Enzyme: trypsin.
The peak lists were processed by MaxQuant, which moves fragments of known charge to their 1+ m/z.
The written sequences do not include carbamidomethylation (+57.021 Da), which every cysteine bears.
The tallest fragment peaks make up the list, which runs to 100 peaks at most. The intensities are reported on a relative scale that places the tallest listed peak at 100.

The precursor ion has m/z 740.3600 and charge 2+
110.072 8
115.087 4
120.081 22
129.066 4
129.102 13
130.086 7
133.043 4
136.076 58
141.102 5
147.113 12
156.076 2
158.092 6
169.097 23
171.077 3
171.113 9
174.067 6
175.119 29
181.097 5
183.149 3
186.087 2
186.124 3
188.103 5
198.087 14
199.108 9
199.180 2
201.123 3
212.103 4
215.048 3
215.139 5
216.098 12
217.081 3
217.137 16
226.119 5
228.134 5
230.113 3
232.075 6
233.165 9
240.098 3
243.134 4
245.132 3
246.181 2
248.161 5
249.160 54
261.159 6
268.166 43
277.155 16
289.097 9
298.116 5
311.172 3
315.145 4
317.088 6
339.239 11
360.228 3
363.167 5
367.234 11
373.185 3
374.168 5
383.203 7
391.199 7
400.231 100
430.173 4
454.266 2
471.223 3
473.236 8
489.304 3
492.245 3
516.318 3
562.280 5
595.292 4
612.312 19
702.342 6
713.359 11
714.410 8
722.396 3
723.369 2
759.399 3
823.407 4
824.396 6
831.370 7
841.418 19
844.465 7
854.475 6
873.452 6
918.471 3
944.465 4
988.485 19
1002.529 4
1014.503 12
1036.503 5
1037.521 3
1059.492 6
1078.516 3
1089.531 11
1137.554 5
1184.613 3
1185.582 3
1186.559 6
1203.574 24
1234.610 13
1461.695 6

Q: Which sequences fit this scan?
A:
1. YINTFQTPDPQR (confidence 0.90)

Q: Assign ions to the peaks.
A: {"400.231": "y3", "136.076": "imm(Y)", "249.160": "a2", "175.119": "y1", "1203.574": "y10", "120.081": "imm(F)", "841.418": "y7", "988.485": "y8", "612.312": "y5", "277.155": "b2", "198.087": "int NT-H2O", "216.098": "int NT", "713.359": "y6", "1089.531": "y9", "171.113": "int TP-CO", "199.108": "int TP", "383.203": "y3-NH3", "391.199": "b3", "824.396": "y7-NH3", "158.092": "y1-NH3", "1186.559": "y10-NH3", "374.168": "b3-NH3", "226.119": "int PQ", "188.103": "int NT-CO", "228.134": "int IN", "181.097": "int TP-H2O", "363.167": "int NTF", "212.103": "int QT-H2O", "823.407": "y7-H2O", "373.185": "b3-H2O", "492.245": "b4", "230.113": "int QT"}

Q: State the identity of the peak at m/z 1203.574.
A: m/z 1203.574 is identified as y10, representing the last 10 residues (NTFQTPDPQR), charge 1+.

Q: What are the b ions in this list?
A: b2, b3 and b4.

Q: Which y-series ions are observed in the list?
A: y1, y3, y5, y6, y7, y8, y9 and y10.